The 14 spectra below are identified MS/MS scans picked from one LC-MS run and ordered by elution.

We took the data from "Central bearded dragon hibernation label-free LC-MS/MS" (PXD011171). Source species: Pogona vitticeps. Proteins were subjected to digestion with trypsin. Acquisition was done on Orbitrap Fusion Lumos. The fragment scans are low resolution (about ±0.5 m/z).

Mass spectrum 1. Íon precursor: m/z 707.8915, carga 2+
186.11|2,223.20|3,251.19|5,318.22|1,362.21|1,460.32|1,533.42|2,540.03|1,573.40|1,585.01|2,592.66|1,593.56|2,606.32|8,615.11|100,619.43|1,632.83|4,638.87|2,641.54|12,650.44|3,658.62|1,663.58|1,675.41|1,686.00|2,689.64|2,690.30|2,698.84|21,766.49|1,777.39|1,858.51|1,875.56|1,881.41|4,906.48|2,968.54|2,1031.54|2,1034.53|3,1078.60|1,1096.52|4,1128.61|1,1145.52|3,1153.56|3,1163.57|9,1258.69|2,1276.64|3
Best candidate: ADPKKTASRPTSR
Estimated probability: 0.90
Elemental formula: C58H103N21O20 | Residues whose order the peaks leave open: A1-D2, P3-T6, A7-T11, S12-R13
Fragment annotation: y11^2 at 615.11, b6 at 641.54, parent-18^2 at 698.84, b10-18 at 1034.53, b11 at 1153.56

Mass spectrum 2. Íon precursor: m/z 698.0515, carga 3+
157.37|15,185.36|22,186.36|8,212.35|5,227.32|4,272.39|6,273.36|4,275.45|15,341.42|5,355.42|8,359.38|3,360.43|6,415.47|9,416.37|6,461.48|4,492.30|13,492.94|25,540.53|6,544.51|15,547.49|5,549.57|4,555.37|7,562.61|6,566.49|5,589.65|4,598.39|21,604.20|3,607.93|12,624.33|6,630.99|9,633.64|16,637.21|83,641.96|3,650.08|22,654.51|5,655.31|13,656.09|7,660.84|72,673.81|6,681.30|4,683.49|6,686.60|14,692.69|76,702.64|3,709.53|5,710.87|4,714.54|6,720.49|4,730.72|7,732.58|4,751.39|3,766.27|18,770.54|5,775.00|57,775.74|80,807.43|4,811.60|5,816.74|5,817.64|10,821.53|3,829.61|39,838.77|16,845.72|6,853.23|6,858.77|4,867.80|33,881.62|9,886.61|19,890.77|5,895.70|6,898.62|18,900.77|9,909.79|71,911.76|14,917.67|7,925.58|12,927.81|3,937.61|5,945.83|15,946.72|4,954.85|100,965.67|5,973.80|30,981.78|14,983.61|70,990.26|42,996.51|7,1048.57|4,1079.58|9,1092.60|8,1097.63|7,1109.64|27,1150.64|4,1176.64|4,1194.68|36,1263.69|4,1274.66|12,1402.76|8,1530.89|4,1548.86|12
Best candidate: IASSGKPEKPNPGPVATGEKK
Estimated probability: 0.99
Elemental formula: C91H154N26O30 | Residues whose order the peaks leave open: G5-K6, P7-E8, G18-E19
Fragment annotation: a2 at 157.37, b2 at 185.36, b3 at 272.39, y2 at 275.45, b4 at 359.38, y8^2 at 415.47, y4 at 461.48, y10^2 at 492.30, b6 at 544.51, y11^2 at 549.57, b11^2 at 555.37, y5 at 562.61, b12^2 at 604.20, y18^3 at 607.93, y6 at 633.64, y20^3 at 660.84, y7-18 at 714.54, b15^2 at 730.72, y7 at 732.58, b16^2 or y15-18^2 at 766.27, b8 at 770.54, y15^2 at 775.00, y8-18 at 811.60, b17^2 at 816.74, y8 at 829.61, y17^2 at 867.80, b9-17 at 881.62, y9 at 886.61, b9 at 898.62, b19-18^2 at 900.77, b19^2 at 909.79, y19-18^2 at 945.83, y19^2 at 954.85, b20^2 at 973.80, y10 at 983.61, y20^2 at 990.26, y11 at 1097.63, b11 at 1109.64, y12 at 1194.68, b13 at 1263.69, b16 at 1530.89, y15 at 1548.86

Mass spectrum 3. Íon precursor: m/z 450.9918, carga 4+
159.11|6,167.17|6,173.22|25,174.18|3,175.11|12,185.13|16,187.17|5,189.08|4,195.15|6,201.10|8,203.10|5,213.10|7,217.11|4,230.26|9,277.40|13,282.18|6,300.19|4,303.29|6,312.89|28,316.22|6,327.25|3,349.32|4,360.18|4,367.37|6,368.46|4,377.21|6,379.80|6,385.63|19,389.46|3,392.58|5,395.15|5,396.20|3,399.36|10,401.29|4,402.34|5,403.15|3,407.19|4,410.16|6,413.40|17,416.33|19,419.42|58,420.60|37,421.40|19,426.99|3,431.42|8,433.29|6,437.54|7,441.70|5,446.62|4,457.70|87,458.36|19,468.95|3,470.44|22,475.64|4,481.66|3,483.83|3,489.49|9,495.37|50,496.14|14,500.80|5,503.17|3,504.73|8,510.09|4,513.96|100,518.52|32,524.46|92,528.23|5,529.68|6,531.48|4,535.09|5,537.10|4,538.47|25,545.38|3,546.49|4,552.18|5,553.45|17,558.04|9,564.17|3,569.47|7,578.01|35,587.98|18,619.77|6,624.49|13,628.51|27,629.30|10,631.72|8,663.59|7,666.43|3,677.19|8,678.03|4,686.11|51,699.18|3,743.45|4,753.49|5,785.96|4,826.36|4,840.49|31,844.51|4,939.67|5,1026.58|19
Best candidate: ETSLDTKSVSEAHLKR
Estimated probability: 0.99
Elemental formula: C75H129N23O28 | Residues whose order the peaks leave open: T2-S3
Fragment annotation: y1 at 175.11, a2 at 203.10, y4^2 at 277.40, y2 at 303.29, y5^2 at 312.89, y10^3 at 385.63, y3-17 at 399.36, y3 at 416.33, y11^3 at 419.42, y12^3 at 457.70, y8^2 at 470.44, y13^3 at 495.37, y9^2 at 513.96, y14^3 or b10^2 at 524.46, y4 at 553.45, y15^3 at 558.04, y10^2 at 578.01, y5 at 624.49, y11^2 at 628.51, y12^2 at 686.11, y6 at 753.49, y7 at 840.49, y8 at 939.67, y9 at 1026.58

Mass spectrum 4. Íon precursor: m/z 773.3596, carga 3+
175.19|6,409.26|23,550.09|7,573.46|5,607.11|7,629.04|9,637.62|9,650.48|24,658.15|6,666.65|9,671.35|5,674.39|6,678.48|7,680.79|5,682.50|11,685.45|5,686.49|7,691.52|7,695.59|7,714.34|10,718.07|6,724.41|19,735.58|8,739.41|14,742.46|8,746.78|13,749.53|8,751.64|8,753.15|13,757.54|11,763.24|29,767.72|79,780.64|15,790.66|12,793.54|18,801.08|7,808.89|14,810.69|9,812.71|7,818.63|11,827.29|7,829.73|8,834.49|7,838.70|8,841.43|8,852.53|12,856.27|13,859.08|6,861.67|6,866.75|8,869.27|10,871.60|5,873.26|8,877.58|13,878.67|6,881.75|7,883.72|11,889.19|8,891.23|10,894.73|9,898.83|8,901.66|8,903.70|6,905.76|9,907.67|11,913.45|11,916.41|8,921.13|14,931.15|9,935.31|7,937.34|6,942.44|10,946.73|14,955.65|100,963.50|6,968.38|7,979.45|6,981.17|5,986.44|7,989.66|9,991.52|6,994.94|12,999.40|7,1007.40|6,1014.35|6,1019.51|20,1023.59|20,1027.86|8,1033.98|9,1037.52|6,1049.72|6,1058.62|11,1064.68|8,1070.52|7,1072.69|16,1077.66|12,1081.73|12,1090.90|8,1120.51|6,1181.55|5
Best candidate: FSSRESVPETSRSEGASDFSR
Estimated probability: 0.99
Elemental formula: C95H148N30O38 | Residues whose order the peaks leave open: F1-S3, E5-V7, P8-E9, S11-E14, G15-D18, F19-S20
Fragment annotation: y1 at 175.19, y3 at 409.26, y12^2 at 650.48, y18^3 at 666.65, b12^2 or y6 at 682.50, y7 at 739.41, parent-18^3 at 767.72, b14^2 at 790.66, b7 at 793.54, b17-18^2 at 889.19, y17^2 at 921.13, b18^2 at 955.65, a9 at 991.52, b9 at 1019.51, b20^2 at 1072.69, b10 at 1120.51, y11-17 at 1181.55

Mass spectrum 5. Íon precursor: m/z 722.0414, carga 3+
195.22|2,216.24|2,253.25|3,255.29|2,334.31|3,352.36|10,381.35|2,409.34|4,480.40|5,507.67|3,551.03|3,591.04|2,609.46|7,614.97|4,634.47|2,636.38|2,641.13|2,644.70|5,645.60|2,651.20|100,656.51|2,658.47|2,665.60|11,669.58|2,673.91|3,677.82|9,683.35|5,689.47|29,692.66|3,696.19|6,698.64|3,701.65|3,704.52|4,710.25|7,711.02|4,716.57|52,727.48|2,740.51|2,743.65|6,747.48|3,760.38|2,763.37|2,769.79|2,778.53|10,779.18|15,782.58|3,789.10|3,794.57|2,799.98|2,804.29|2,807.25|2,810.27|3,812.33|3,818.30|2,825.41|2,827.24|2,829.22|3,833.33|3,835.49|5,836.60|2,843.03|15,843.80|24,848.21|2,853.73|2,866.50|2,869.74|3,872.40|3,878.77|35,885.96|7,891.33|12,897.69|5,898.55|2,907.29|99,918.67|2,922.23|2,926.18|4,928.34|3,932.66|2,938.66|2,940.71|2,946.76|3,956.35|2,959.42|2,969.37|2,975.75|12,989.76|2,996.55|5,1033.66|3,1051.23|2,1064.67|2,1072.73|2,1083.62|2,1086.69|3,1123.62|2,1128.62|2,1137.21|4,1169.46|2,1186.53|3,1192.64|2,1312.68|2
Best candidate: VDHGAEIITQSPGRSSVASPR
Estimated probability: 0.99
Elemental formula: C90H150N30O32 | Residues whose order the peaks leave open: P12-R21
Fragment annotation: b3-18 at 334.31, b3 at 352.36, b4 at 409.34, b5 at 480.40, y10^2 at 507.67, y11^2 at 551.03, b6 at 609.46, y12^2 at 614.97, y13^2 at 665.60, y20^3 at 689.47, b7-18 at 704.52, y15^2 at 778.53, b8 at 835.49, b8 isotope at 836.60, y16^2 at 843.03, y17^2 at 878.77, y18^2 at 907.29, y19^2 at 975.75

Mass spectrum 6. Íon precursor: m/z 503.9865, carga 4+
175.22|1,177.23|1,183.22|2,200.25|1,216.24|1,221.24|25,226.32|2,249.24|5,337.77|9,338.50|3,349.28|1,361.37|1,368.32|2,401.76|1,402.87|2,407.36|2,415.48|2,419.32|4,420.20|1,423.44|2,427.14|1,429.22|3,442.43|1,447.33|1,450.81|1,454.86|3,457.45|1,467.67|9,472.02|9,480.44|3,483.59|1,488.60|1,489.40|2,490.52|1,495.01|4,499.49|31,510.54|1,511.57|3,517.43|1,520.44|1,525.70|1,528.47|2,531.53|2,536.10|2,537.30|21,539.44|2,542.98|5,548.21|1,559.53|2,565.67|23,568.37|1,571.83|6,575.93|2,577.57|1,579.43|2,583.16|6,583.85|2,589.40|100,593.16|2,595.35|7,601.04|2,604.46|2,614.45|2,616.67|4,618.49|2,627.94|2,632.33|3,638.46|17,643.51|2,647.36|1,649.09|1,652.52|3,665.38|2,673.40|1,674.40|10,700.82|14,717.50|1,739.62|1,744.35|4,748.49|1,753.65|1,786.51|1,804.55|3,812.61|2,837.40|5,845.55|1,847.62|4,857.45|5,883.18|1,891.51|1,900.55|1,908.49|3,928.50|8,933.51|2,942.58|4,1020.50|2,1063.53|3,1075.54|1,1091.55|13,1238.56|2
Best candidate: TFASGQRDEIAYHGMSSR
Estimated probability: 0.99
Elemental formula: C84H129N27O29S | Residues whose order the peaks leave open: T1-F2, S4-I10, M15-R18
Fragment annotation: a2 at 221.24, b2 at 249.24, y6^2 at 337.77, y7^2 at 419.32, y8^2 at 454.86, y4 at 480.44, parent-18^4 at 499.49, y5 at 537.30, y15^3 at 565.67, y6 at 674.40, y7 at 837.40, y15^2 at 847.62, y8 at 908.49

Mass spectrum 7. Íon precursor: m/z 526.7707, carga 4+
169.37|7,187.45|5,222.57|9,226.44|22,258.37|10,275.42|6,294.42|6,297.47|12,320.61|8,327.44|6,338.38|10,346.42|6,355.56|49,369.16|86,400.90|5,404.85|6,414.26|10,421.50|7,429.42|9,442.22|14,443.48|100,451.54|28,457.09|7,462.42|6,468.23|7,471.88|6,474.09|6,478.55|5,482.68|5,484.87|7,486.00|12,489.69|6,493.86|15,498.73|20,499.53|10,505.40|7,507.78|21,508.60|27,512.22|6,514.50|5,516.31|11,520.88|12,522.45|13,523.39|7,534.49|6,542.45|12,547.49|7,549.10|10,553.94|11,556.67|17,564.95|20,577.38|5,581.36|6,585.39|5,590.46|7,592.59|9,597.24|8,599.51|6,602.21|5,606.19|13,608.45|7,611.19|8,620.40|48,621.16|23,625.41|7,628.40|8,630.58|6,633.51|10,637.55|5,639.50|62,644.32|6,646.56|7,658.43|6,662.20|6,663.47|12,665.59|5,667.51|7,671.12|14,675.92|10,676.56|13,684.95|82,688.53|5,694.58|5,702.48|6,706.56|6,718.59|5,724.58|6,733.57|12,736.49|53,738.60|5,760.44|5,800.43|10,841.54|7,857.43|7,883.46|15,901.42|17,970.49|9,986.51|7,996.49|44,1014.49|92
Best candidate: ASGHYFHTIPQEPPVPAQK
Estimated probability: 0.99
Elemental formula: C97H142N26O27 | Residues whose order the peaks leave open: A1-Y5, P10-Q11, P16-K19
Fragment annotation: y4 at 443.48, b9^2 at 507.78, b5 at 516.31, parent-18^4 at 522.45, y5 at 542.45, b11^2 at 620.40, y6 at 639.50, b6 at 663.47, b12-18^2 at 675.92, b12^2 at 684.95, b13^2 at 733.57, y7 at 736.49, b7 at 800.43, b8-18 at 883.46, b8 at 901.42, b18-18^2 at 970.49, b9-18 at 996.49, b9 at 1014.49

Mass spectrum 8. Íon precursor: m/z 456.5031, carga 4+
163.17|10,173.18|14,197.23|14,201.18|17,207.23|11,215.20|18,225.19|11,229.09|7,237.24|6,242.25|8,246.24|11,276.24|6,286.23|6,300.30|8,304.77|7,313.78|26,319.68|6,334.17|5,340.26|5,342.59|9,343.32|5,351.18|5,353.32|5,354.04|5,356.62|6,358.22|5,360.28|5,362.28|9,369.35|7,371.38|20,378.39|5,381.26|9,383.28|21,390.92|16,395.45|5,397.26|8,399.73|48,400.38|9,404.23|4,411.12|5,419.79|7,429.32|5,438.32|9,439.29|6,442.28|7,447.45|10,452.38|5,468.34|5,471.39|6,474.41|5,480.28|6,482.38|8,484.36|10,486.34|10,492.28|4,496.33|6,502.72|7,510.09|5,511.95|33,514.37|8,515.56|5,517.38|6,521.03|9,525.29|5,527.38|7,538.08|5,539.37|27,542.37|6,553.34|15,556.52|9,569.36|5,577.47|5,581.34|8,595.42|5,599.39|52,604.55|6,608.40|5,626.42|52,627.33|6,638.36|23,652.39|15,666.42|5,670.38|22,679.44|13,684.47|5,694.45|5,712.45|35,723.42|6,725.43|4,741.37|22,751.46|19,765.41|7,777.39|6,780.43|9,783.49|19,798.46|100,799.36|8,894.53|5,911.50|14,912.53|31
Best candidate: LKEIDLAELGDSGVHVK
Estimated probability: 0.99
Elemental formula: C80H135N21O27 | Residues whose order the peaks leave open: L1-K2, E3-I4, V16-K17
Fragment annotation: b2-17 at 225.19, b2 at 242.25, y2 at 246.24, b5^2 at 300.30, y6^2 at 313.78, y3 at 383.28, y8-18^2 at 390.92, y8^2 at 399.73, y9-18^2 or y13^3 at 447.45, y4 at 482.38, b4 at 484.36, y10-18^2 at 511.95, y10^2 at 521.03, y5 at 539.37, y11^2 at 556.52, b5-18 at 581.34, b5 or b11^2 at 599.39, y6-18 at 608.40, y6 at 626.42, y6 isotope at 627.33, y13^2 at 670.38, b6-18 at 694.45, b6 at 712.45, y7-18 at 723.42, y7 at 741.37, b15-18^2 or y8-18 at 780.43, b7 at 783.49, y8 at 798.46, y8 isotope at 799.36, y9 at 911.50, b8 at 912.53

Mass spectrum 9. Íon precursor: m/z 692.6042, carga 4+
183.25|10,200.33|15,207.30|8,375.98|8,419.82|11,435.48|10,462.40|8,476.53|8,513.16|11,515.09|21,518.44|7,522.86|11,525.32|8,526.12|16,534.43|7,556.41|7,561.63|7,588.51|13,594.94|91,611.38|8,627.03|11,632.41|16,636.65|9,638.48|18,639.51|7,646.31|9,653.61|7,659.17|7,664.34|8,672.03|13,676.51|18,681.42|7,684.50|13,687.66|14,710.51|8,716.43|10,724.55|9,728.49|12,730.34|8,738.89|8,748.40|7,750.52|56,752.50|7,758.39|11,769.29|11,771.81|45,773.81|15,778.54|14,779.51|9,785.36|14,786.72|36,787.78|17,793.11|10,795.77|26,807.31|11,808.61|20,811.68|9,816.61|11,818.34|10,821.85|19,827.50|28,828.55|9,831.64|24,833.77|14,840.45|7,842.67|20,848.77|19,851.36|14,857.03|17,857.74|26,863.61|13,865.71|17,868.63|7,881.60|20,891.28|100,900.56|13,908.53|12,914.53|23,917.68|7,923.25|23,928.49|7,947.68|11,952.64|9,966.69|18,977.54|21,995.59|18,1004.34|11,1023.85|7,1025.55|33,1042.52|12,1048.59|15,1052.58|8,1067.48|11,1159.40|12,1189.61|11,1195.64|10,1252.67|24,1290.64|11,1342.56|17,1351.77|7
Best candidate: AQPSPKISNAISPWTFQSPASHPYR
Estimated probability: 0.99
Elemental formula: C126H187N35O36 | Residues whose order the peaks leave open: A1-Q2, P3-I7, S8-N9, A10-S12, P19-H22, P23-R25
Fragment annotation: b2 at 200.33, y3 at 435.48, b9^2 at 462.40, y13^3 at 525.32, y12^2 at 738.89, y7 at 827.50, y7 isotope at 828.55, y23^3 at 857.03, b16^2 at 863.61, y8 at 914.53, y16^2 at 923.25, b10-17 at 977.54, y18^2 at 1023.85, y9-17 at 1025.55, y9 at 1042.52, y10 at 1189.61, y11 at 1290.64

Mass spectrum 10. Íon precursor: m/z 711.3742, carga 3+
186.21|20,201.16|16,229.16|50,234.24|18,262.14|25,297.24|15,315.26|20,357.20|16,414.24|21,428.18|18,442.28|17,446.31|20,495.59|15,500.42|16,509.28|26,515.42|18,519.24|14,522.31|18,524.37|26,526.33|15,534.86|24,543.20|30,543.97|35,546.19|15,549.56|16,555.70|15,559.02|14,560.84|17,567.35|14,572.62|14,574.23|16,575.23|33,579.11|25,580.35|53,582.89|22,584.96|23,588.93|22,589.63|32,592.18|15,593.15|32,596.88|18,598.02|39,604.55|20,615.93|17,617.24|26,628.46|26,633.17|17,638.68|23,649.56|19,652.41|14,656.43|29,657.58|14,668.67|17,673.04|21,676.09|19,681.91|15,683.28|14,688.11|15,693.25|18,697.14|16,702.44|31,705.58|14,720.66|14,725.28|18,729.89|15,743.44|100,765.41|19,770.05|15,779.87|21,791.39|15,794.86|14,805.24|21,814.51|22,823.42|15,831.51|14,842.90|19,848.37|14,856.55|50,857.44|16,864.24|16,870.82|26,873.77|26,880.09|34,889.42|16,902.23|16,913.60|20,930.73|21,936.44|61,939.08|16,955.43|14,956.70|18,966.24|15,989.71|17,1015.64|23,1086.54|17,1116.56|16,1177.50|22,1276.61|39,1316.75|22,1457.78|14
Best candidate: C(+57.02)TLAEKLGGSC(+57.02)VISLEGKPL
Estimated probability: 0.99
Elemental formula: C91H158N24O30S2 | Residues whose order the peaks leave open: C1-T2, L3-A4, K6-L7, G8-S10, G17-K18, P19-L20
Fragment annotation: y2 at 229.16, b2 at 262.14, y3 or b3-18 at 357.20, y4 at 414.24, b4-18 at 428.18, b4 at 446.31, b10-18^2 at 500.42, b10^2 at 509.28, y5-17 at 526.33, y5 at 543.20, b5 at 575.23, b11-18^2 at 580.35, b11^2 at 589.63, y6 at 656.43, y6 isotope at 657.58, parent-18^3 at 705.58, y7 at 743.44, y8 at 856.55, y8 isotope at 857.44, y18^2 at 936.44, b11 at 1177.50, b12 at 1276.61, y13 at 1316.75

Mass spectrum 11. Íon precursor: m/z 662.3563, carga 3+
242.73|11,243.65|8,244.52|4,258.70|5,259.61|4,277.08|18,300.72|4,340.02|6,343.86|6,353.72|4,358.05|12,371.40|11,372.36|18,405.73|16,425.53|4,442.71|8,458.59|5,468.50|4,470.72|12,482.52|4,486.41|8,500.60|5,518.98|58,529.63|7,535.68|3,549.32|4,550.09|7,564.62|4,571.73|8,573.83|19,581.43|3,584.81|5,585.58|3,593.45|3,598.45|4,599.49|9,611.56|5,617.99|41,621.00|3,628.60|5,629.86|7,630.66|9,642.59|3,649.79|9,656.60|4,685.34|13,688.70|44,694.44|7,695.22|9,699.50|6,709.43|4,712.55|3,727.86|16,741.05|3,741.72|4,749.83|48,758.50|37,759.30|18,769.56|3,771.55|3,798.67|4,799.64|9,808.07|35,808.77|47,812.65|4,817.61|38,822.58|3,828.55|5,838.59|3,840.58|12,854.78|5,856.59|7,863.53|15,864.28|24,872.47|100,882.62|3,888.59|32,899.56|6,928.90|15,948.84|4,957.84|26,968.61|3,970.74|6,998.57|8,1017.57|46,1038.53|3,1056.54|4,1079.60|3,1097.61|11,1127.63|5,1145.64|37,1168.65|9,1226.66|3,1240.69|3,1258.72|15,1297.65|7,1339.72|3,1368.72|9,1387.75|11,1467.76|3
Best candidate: AGIEVQEIKEAEAVIETR
Estimated probability: 0.99
Elemental formula: C85H145N23O31 | Residues whose order the peaks leave open: I15-R18
Fragment annotation: b4 at 371.40, b6-17 at 581.43, b6 at 598.45, y5-18 at 599.49, y11^2 at 629.86, b12^2 at 649.79, b13^2 or y12-18^2 at 685.34, y6 at 688.70, y12^2 at 694.44, b7-18 at 709.43, y13^2 at 758.50, y14^2 at 808.07, y7 at 817.61, b8-18 at 822.58, b8 at 840.58, y15-18^2 at 863.53, y15^2 at 872.47, y8 at 888.59, y16^2 at 928.90, y17^2 at 957.84, b9 at 968.61, y9 at 1017.57, b10 at 1097.61, y10 at 1145.64, b11 at 1168.65, y11 at 1258.72, b12 at 1297.65, b13 at 1368.72, y12 at 1387.75, b14 at 1467.76

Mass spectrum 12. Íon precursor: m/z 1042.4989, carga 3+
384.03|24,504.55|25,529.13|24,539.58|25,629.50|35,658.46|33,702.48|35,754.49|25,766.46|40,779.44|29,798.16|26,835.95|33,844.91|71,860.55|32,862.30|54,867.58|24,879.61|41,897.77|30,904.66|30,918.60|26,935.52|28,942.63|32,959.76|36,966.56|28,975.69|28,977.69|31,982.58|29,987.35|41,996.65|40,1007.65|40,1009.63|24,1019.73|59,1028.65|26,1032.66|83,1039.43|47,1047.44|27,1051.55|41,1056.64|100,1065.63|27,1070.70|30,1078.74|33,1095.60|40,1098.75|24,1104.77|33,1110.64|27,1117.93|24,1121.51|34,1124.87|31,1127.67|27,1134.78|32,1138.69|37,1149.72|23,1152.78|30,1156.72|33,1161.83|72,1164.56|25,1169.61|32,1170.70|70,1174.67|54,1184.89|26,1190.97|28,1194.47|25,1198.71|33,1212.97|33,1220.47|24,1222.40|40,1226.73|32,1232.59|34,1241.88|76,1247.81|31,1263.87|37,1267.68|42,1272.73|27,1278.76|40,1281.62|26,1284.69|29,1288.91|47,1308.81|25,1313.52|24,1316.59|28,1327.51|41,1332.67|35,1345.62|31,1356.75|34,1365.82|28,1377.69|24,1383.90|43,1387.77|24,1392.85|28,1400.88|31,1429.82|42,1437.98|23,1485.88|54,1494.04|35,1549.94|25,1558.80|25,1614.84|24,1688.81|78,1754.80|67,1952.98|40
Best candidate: NTSGPGMPMNWPQLEEWNPDATQVVAKK
Estimated probability: 0.90
Elemental formula: C137H209N37O43S2 | Residues whose order the peaks leave open: N1-G4, P5-N10, P12-L14, D20-K28
Fragment annotation: y10^2 at 529.13, y9 at 959.76, b10 at 987.35, y10 at 1056.64, y11 at 1170.70, y12 at 1356.75, y24^2 at 1383.90, y13 at 1485.88, y14 at 1614.84, y17 at 1952.98

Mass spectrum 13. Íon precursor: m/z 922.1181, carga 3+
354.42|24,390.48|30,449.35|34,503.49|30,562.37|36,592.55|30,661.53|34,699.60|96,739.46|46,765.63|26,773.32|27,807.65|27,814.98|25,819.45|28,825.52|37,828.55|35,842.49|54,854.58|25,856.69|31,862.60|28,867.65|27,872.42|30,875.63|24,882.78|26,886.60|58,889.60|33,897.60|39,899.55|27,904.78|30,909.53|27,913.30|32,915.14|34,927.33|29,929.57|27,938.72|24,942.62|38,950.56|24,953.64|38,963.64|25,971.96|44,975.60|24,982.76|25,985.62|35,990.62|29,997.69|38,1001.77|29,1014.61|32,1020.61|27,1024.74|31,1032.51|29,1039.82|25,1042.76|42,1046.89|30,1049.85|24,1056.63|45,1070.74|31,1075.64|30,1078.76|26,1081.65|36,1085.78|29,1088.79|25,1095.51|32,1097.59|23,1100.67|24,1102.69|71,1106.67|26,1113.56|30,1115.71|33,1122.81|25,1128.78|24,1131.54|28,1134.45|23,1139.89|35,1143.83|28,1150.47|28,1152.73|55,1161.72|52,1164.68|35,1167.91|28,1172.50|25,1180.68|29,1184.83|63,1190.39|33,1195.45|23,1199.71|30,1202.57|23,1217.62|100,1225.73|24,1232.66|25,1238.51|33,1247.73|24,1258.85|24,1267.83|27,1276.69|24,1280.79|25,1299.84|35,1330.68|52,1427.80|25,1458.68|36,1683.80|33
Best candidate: YVWLVYEQPQQLDC(+57.02)NEPVLTNR
Estimated probability: 0.99
Elemental formula: C124H186N32O38S | Residues whose order the peaks leave open: Y1-W3, Y6-E7, P9-Q10, P17-V18, L19-T20, N21-R22
Fragment annotation: b3 at 449.35, y4 at 503.49, b4 at 562.37, b5 at 661.53, y6 at 699.60, b12-18^2 at 765.63, y7 at 828.55, y14^2 at 842.49, y8 at 942.62, b7 at 953.64, b16-18^2 at 1024.74, b8 at 1081.65, y9 at 1102.69, b18-18^2 at 1122.81, b18^2 at 1131.54, y10 at 1217.62, b20^2 at 1238.51, y11 at 1330.68, y12 at 1458.68, y14 at 1683.80

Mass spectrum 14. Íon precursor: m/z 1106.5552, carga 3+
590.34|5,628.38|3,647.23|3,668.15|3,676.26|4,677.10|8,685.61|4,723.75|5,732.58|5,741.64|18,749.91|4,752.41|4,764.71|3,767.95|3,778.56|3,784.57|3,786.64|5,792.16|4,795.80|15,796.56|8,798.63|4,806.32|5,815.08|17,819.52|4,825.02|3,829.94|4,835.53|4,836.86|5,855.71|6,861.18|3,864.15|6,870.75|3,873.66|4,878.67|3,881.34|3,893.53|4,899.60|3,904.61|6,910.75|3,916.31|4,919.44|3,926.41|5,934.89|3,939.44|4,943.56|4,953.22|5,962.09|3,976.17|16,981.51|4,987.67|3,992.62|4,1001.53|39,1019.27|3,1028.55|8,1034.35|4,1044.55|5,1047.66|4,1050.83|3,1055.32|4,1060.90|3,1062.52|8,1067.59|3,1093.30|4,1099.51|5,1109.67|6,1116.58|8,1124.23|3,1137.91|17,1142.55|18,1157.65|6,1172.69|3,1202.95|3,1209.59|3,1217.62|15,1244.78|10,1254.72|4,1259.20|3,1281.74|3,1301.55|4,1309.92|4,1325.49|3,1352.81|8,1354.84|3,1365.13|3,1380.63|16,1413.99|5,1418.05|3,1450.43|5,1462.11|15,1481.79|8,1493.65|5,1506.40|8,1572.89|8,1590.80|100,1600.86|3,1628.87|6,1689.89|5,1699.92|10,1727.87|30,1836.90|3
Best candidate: SSSGTPIRIENPNQFVPLYTDPQEVLEMR
Estimated probability: 0.99
Elemental formula: C145H229N39O48S | Residues whose order the peaks leave open: S1-I9, P12-Q14, P22-R29
Fragment annotation: b14^2 at 741.64, y13^2 at 795.80, b15^2 at 815.08, b9 at 899.60, y8 at 1001.53, b10 at 1028.55, y9-17 at 1099.51, y9 at 1116.58, b11 at 1142.55, y10 at 1217.62, y11 at 1380.63, b14 at 1481.79, y12 at 1493.65, y13 at 1590.80, b15 at 1628.87, y14 at 1689.89, a16 at 1699.92, b16 at 1727.87, y15 at 1836.90